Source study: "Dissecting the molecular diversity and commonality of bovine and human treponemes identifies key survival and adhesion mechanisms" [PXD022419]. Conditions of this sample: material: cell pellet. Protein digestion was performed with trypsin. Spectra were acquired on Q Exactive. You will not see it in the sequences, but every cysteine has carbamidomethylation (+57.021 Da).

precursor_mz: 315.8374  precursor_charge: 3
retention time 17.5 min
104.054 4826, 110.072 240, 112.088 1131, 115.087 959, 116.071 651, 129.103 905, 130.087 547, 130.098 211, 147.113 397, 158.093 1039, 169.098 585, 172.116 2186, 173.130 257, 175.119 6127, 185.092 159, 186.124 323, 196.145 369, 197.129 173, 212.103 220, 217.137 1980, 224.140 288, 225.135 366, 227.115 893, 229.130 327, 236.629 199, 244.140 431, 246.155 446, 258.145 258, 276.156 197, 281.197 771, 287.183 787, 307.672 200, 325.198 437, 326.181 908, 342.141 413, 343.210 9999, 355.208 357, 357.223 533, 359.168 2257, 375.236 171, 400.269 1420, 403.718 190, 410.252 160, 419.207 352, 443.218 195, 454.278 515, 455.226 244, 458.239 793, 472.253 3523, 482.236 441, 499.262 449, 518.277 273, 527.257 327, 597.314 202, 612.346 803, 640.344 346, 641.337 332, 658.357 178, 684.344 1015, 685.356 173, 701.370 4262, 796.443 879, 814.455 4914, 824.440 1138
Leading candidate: MLSRDPAR
Estimated confidence: confident, 99%
Elemental formula: C38H68N14O12S | Calculated monoisotopic mass: 944.4862 Da | Bonds covered: 7 of 7 | Neutral mass: 944.490 Da
Annotated peaks: 343.210 [y3]; 175.119 [y1]; 814.455 [y7]; 104.054 [immonium M]; 701.370 [y6]; 472.253 [int LSRD]; 359.168 [int SRD]; 217.137 [a2]; 112.088 [immonium R-NH3]; 158.093 [y1-NH3]; 684.344 [y6-NH3]; 326.181 [y3-NH3]; 796.443 [y7-H2O]; 458.239 [y4]; 169.098 [int PA]; 357.223 [int LSR]; 246.155 [y2]; 325.198 [y3-H2O]; 244.140 [int SR]; 229.130 [y2-NH3]; 597.314 [y5-NH3]; 307.672 [y5++]